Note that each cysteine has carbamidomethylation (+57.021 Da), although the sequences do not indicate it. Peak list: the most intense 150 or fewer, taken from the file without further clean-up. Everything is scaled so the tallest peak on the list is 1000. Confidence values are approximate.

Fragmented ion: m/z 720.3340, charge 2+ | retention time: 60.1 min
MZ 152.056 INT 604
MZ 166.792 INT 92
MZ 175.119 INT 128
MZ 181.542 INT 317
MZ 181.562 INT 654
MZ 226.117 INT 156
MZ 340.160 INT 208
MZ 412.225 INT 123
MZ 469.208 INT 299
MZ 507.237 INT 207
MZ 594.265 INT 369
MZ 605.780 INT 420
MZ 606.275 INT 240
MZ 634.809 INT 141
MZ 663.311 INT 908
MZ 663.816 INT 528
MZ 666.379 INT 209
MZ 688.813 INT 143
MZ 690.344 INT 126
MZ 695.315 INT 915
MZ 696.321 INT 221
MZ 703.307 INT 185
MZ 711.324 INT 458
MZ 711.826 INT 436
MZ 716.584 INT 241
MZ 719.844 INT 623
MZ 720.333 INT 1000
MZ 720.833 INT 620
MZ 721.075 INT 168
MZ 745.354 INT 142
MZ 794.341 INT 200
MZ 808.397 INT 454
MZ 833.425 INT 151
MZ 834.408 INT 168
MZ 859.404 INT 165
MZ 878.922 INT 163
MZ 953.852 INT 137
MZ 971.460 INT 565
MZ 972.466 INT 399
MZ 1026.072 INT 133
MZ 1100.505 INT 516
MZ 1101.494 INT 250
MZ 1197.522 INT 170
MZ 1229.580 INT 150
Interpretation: NPQEYLTSTACR
Match confidence: 99%
Modified residues: only the fixed ones | Precursor error: +1.6 ppm | Explained intensity: 62% | Bond coverage: 8 of 11 | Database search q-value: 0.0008 | Neutral mass: 1438.653 Da | Specificity: one end was not made by the enzyme | Order taken from the database: P2-Q3, T9-C11
Interpreted peaks: {"175.119": "y1", "507.237": "y4", "594.265": "y5", "695.315": "y6", "808.397": "y7", "971.460": "y8", "1100.505": "y9", "663.311": "y11++", "340.160": "b3", "469.208": "b4", "745.354": "b6", "605.780": "y10-H2O++", "711.324": "parent-H2O++", "720.333": "parent++", "226.117": "int. PQ", "663.816": "y11++ isotope", "696.321": "y6 isotope", "711.826": "parent-H2O++ isotope", "720.833": "parent++ isotope", "972.466": "y8 isotope"}

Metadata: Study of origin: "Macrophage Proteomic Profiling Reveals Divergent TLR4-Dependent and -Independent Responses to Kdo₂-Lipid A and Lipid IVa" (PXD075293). The sample was obtained from Mus musculus. Immortalized mouse bone-marrow-derived macrophages were stimulated with hexa-acylated Kdo2-lipid A or tetra-acylated lipid IVa extracellularly, by transfection, or by Pam3CSK4 priming followed by transfection (non-canonical inflammasome stimulation), and profiled by label-free proteomics. These runs are a pilot comparing acyloxyacyl hydrolase (AOAH) knockout and wild-type macrophages under double stimulation with Kdo2-lipid A. Sample conditions: strain: immortalized bone-marrow-derived macrophages (iBMDM); material: cells; genotype: wild type; treatment: Pam3CSK4 priming then transfected Kdo2-lipid A (double stimulation); time: 6 h priming then 24 h transfection. Proteolytic enzyme: trypsin. The spectra come from LTQ Orbitrap Elite, and fragmentation was by HCD.